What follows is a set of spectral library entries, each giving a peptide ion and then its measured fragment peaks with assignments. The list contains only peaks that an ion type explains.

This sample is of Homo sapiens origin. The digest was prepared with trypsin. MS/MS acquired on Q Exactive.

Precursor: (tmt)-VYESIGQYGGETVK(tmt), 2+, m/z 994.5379
230.170 100 whole tag
301.244 27 a1
329.238 29 b1
376.276 38 y1
464.306 2 a2
475.342 7 y2
492.300 12 b2
576.393 9 y3
593.349 4 a3
621.346 18 b3
690.365 3 b4-H2O
708.377 17 b4
762.452 4 y5
819.479 7 y6
878.471 3 b6
982.545 8 y7
1167.623 4 y9
Conf.: 99%

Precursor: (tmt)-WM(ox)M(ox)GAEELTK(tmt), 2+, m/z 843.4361
230.170 100 whole tag
376.276 26 y1
388.254 38 a1
416.249 18 b1
460.297 3 y2-NH3
477.323 13 y2
499.286 6 b2-CH4SO
563.286 4 b2
590.406 9 y3
719.449 9 y4
811.436 9 prec-CH4SO(2+)
830.488 2 y5-H2O
848.493 6 y5
919.525 4 y6
976.551 12 y7
1032.459 3 b7-CH4SO
1059.587 8 y8-CH4SO
Conf.: 99%

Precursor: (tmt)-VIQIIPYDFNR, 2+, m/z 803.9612
112.087 5 imm(R-NH3)
120.081 12 imm(F)
158.093 5 y1-NH3
175.119 21 y1
230.170 100 whole tag
272.136 7 y2-NH3
301.244 16 a1
329.239 27 b1
355.234 4 internal IQI
376.151 12 internal PYD
419.205 3 y3-NH3
436.231 25 y3
442.324 11 b2
542.390 3 a3
570.383 27 b3
655.473 5 a4
683.468 17 b4
794.351 4 y6-NH3
796.553 5 b5
811.375 10 y6
924.464 3 y7
Conf.: 99%

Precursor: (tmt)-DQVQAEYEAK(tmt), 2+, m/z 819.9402
136.074 8 imm(Y)
230.170 100 whole tag
345.197 60 b1
376.276 38 y1
445.260 27 a2
447.313 38 y2
473.256 59 b2
544.328 19 a3
572.324 26 b3
576.356 9 y3
672.386 9 a4
700.383 36 b4
739.419 22 y4
771.421 29 b5
811.422 8 prec-NH3(2+)
868.463 11 y5
900.461 36 b6
939.495 20 y6
1050.537 9 y7-NH3
Conf.: 99%